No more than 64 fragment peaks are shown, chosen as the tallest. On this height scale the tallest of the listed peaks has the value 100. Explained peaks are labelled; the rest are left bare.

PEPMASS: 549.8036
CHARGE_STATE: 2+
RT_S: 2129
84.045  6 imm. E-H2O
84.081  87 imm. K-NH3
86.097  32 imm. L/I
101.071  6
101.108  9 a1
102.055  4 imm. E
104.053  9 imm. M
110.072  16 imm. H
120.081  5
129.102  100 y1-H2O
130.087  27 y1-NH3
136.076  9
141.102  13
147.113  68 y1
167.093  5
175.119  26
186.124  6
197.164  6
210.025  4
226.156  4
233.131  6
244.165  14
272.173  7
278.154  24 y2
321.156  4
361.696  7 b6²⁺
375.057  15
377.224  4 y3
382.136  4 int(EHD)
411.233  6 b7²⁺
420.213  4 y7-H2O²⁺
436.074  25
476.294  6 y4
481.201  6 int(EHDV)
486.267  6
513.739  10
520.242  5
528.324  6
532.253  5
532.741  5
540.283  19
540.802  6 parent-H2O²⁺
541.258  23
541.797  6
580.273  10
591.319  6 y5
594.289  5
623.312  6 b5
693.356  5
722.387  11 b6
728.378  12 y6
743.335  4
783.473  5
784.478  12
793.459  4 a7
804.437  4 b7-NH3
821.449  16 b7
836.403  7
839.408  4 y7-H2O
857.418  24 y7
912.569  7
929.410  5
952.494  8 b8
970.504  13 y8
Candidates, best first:
#1 KIEHDVVMK 0.99
Elemental formula: C48H83N13O14S | Theoretical neutral mass: 1097.5903 Da | Cleavages seen: 8 of 8 | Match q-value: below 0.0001 | Protein match: Leydig cell tumor 10 kDa protein homolog (C19orf53, Q9UNZ5) | Position in protein: 60-68 | Observed mass: 1097.593 Da

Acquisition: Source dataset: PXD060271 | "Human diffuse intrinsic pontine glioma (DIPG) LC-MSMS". The biological source of the sample is Homo sapiens. Sample details: material: cells; extract: anti-Flag immunoprecipitation. The proteins were cleaved with trypsin. Data were collected with HCD fragmentation on Q Exactive HF.